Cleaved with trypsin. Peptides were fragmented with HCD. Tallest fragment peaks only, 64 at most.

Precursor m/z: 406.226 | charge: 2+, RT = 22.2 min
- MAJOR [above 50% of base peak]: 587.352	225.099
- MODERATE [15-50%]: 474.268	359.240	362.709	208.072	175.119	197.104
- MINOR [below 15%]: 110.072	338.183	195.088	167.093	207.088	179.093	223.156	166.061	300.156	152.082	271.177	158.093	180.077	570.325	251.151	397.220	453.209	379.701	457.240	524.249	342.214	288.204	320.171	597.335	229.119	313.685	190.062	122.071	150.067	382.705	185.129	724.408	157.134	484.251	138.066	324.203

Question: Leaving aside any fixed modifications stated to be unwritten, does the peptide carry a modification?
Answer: No.

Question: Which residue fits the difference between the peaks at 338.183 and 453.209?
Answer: That is a gap of 115.026, so it matches aspartate (D) (residue mass 115.027).

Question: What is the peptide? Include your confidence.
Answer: SHIDALR
Confidence: almost certain

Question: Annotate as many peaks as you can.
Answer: 110.072 (H immonium); 157.134 (AL-CO internal); 158.093 (y1-NH3); 175.119 (y1); 185.129 (AL internal); 197.104 (a2); 207.088 (b2-H2O); 223.156 (HI-CO internal); 225.099 (b2); 229.119 (ID internal); 251.151 (HI internal); 271.177 (y2-NH3); 288.204 (y2); 300.156 (IDA internal); 320.171 (b3-H2O); 338.183 (b3); 342.214 (y3-NH3); 359.240 (y3); 362.709 (y6^2+); 397.220 (p-H2O^2+); 453.209 (b4); 457.240 (y4-NH3); 474.268 (y4); 524.249 (b5); 570.325 (y5-NH3); 587.352 (y5); 724.408 (y6)

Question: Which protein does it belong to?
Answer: T-complex protein 10A homolog 1 (TCP10L, Q8TDR4), residues 77 to 83.

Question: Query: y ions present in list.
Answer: y1, y2, y3, y4, y5 and y6.

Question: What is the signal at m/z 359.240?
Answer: The signal at m/z 359.240 corresponds to y3, namely the last 3 residues (ALR), charge 1+.